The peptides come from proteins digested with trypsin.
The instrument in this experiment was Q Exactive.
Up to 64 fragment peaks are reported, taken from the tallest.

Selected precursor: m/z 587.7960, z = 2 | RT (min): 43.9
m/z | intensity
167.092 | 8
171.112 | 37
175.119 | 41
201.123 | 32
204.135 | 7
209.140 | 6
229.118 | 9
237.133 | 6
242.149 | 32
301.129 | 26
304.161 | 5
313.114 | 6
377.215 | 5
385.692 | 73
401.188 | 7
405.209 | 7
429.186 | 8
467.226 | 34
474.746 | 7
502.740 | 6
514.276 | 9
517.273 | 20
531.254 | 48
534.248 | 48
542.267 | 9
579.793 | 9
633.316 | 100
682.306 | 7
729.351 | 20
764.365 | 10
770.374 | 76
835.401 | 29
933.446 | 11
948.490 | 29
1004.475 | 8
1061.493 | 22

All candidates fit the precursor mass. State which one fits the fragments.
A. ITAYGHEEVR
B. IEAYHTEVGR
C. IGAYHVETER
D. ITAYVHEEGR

It is C, IGAYHVETER. Ion matches (b and y): 3 for A, 3 for B, 16 for C and 3 for D.

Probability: 0.99
Fragment matches:
mz,ion
171.112,b2
175.119,y1
201.123,int VE-CO
209.140,int HV-CO
229.118,int VE
237.133,int HV
242.149,b3
301.129,int YH
304.161,y2
377.215,a4
385.692,b7²⁺
405.209,b4
429.186,int GAYH
467.226,y7²⁺
502.740,y8²⁺
514.276,a5
531.254,y9²⁺
534.248,y4
542.267,b5
633.316,y5
770.374,b7
933.446,y7
1004.475,y8
1061.493,y9